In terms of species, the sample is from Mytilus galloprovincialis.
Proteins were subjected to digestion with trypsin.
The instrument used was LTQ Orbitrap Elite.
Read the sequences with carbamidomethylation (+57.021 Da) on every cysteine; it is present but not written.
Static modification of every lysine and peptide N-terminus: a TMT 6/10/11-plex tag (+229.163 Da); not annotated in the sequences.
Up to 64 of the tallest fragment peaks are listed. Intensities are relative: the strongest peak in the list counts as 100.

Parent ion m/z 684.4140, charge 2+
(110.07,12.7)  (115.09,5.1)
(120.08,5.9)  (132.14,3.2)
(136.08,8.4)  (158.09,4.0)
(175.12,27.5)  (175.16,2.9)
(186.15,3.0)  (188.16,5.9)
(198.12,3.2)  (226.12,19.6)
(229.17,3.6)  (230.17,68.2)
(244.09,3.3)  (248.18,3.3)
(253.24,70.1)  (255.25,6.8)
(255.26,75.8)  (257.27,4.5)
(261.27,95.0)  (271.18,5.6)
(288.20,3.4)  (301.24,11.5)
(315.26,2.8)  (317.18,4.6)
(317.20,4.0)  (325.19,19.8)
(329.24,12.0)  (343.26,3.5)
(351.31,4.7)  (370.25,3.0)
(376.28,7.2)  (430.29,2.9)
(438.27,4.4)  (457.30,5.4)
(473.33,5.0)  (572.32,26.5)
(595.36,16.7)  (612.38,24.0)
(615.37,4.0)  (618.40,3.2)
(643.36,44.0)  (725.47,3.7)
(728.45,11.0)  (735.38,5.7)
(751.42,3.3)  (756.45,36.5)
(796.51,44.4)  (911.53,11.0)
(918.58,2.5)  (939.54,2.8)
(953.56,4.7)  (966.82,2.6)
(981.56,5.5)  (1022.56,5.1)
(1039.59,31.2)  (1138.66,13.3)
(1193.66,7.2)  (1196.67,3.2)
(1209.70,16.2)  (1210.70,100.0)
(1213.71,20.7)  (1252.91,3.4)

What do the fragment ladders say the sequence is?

The precursor ion (m/z 684.4140, charge 2+) has a neutral mass of 1366.813 Da.

y ladder (C-terminus first), start = water + proton (19.018):
y1 175.12: +156.10 = R
y2 288.20: +113.08 = L/I
y? 612.38: +324.18 = an unresolved gap
y? 725.47: +113.09 = L/I
y? 796.51: +71.04 = A
y? 911.53: +115.02 = D
y? 1039.59: +128.06 = Q
Step from the last y ion to MH+: 328.23 = V with the terminal +229.16

Here is the b series, read from the N-terminus and starting from a proton (1.007):
b1 329.24: +328.23 = V with the terminal +229.16
b2 457.30: +128.06 = Q
b3 572.32: +115.02 = D
b4 643.36: +71.04 = A
b5 756.45: +113.09 = L/I
b7 981.56: +225.11 = a gap that may be P + Q (this step gives no order)
From the last b ion up to MH+ less water: 368.25 = an unresolved gap

b 981.56 plus y 288.20 differs from the neutral mass plus two protons by 99.07 = V

Partial sequence: VQDAL[gap 225.11]VLR. Any L could be I.

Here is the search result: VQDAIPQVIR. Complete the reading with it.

225.11 Da is PQ, whose residues add up to 225.111.
Peptide mass: 1366.814 Da (calculated).

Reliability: 0.99
Peak identities: 175.12 is y1; 288.20 is y2; 612.38 is y5; 725.47 is y6; 796.51 is y7; 911.53 is y8; 1039.59 is y9; 329.24 is b1; 457.30 is b2; 572.32 is b3; 643.36 is b4; 756.45 is b5; 981.56 is b7; 158.09 is y1-NH3; 271.18 is y2-NH3; 370.25 is y3-NH3; 595.36 is y5-NH3; 1022.56 is y9-NH3; 301.24 is a1; 615.37 is a4; 728.45 is a5; 953.56 is a7; 325.19 is int PQV; 438.27 is int IPQV; 230.17 is cleaved tag